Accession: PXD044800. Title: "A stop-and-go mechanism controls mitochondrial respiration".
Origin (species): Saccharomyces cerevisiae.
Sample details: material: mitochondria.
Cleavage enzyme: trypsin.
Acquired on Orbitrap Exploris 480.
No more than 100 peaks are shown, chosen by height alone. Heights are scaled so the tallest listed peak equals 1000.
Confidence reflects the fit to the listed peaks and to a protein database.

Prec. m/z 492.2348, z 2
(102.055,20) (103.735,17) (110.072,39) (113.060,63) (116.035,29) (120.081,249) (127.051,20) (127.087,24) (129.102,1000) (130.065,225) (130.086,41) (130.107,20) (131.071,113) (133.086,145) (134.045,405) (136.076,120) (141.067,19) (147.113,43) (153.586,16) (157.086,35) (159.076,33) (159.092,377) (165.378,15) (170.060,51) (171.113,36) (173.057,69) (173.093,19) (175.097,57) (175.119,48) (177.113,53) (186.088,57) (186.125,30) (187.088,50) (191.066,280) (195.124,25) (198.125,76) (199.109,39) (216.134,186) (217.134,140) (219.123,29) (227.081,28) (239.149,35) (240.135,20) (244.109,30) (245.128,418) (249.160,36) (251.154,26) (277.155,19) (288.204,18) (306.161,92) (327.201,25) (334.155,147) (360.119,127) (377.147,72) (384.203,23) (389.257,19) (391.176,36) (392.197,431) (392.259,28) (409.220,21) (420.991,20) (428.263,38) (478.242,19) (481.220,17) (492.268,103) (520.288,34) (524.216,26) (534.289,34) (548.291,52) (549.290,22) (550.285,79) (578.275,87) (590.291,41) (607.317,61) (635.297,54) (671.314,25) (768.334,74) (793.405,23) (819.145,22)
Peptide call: SKPFFWGD - 95%
Modifications: none; Precursor mass error: +0.2 ppm; Share of listed intensity explained: 39%; Cleavages seen: 5 of 7; From protein: Cytochrome c oxidase subunit 13, mitochondrial (COX13, P32799); Location: 103-110; Organism: Saccharomyces cerevisiae; Neutral mass: 982.455 Da; Peptide ends: one end was not made by the enzyme; Order not shown by the fragments: S1-K2, P3-F4
Annotation:
  134.045 y1
  191.066 y2
  377.147 y3
  524.216 y4
  768.334 y6
  216.134 b2
  607.317 b5
  793.405 b6
  116.035 y1-H2O
  173.057 y2-H2O
  198.125 b2-H2O
  199.109 b2-NH3
  590.291 b5-NH3
  391.176 FWG internal
  392.197 PFF internal
  520.288 KPFF internal
  578.275 PFFW internal
  635.297 PFFWG internal
  120.081 imm. F
  159.092 imm. W